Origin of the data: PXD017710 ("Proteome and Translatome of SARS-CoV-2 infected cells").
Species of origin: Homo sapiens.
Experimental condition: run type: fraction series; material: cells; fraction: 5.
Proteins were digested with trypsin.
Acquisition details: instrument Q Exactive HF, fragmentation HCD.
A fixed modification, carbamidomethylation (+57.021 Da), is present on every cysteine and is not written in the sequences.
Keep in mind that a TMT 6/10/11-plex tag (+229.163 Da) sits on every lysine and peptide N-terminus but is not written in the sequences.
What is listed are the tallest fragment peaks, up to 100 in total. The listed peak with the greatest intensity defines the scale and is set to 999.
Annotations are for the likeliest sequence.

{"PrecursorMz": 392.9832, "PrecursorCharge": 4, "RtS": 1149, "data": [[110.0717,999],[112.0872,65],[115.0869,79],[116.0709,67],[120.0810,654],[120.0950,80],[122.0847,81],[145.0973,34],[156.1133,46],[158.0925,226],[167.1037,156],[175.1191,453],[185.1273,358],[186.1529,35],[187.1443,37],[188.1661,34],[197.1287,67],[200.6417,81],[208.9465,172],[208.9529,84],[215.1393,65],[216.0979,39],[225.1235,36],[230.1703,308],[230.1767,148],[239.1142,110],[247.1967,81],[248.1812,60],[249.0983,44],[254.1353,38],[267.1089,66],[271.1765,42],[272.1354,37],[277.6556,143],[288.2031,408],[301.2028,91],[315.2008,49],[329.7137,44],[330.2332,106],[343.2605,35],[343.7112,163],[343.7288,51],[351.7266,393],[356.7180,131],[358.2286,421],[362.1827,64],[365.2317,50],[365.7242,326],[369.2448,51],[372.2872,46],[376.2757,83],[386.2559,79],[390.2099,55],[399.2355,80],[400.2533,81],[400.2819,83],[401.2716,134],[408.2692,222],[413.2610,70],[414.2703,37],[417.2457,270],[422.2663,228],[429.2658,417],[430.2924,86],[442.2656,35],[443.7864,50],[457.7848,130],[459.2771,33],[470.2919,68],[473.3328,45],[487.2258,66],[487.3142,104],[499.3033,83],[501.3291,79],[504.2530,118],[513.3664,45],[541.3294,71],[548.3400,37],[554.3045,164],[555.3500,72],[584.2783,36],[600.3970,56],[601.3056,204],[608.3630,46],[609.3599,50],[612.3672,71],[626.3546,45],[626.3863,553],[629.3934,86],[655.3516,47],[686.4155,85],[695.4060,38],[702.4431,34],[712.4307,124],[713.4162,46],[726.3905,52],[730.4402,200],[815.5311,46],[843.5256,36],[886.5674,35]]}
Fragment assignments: y1 (175.1191) | y2 (288.2031) | y3 (417.2457) | y4 (554.3045) | y4^2 (277.6556) | y5 (655.3516) | y6 (726.3905) | b2 (487.3142) | b4 (629.3934) | b4^2 (315.2008) | b5 (730.4402) | b5^2 (365.7242) | b6 (843.5256) | b6^2 (422.2663) | b7^2 (457.7848) | y1-17 (158.0925) | y2-17 (271.1765) | y3-18 (399.2355) | b2-17 (470.2919) | b3-17 (541.3294) | b4-17 (612.3672) | b5-18 (712.4307) | b5-17 (713.4162) | b5-18^2 (356.7180) | b6-18^2 (413.2610) | b8-18^2 (499.3033) | a5 (702.4431) | a6 (815.5311) | imm(H) (110.0717) | imm(R-17) (112.0872) | intact tag (230.1703)
Best hit: RTAATLATHELR
Match probability: 0.99
Lower-ranked matches: none
Modifications: only the fixed ones
Molecular formula: C64[13C]4H118N21[15N]O20
Matched intensity: 41%
From protein: Leucine-rich repeat-containing protein 47 (LRRC47, Q8N1G4)
Neutral mass: 1567.904 Da